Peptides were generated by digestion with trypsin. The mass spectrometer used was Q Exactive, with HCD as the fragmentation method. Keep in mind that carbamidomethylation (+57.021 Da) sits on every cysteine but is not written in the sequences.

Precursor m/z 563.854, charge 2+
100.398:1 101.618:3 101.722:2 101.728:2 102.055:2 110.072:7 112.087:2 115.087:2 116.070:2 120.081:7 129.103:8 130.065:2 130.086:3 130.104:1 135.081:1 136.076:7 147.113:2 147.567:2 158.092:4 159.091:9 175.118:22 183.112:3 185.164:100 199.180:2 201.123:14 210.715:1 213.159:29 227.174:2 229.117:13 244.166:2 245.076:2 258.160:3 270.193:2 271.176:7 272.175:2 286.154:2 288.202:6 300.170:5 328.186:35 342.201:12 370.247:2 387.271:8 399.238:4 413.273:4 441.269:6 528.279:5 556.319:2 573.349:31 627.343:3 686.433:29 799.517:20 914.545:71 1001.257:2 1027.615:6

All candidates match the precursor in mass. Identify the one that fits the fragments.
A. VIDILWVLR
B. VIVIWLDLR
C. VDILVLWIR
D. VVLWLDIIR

A, i.e. VIDILWVLR. b and y ion matches: 10 for A, 5 for B, 7 for C and 3 for D.

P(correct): 99%
Marked peaks: y1 = 175.12, y2 = 288.20, y3 = 387.27, y4 = 573.35, y5 = 686.43, y6 = 799.52, y7 = 914.55, b2 = 213.16, b3 = 328.19, b4 = 441.27, y1-NH3 = 158.09, y2-H2O = 270.19, y2-NH3 = 271.18, y3-NH3 = 370.25, y4-NH3 = 556.32, a2 = 185.16, a4 = 413.27, internal IL-CO = 199.18, internal ID-CO = 201.12, internal IL = 227.17, internal ID = 229.12, internal WV-CO = 258.16, internal LW-CO = 272.18, internal WV = 286.15, internal LW = 300.17, internal IDI = 342.20, internal LWV = 399.24, internal DILW = 528.28, imm R-NH3 = 112.09, imm W = 159.09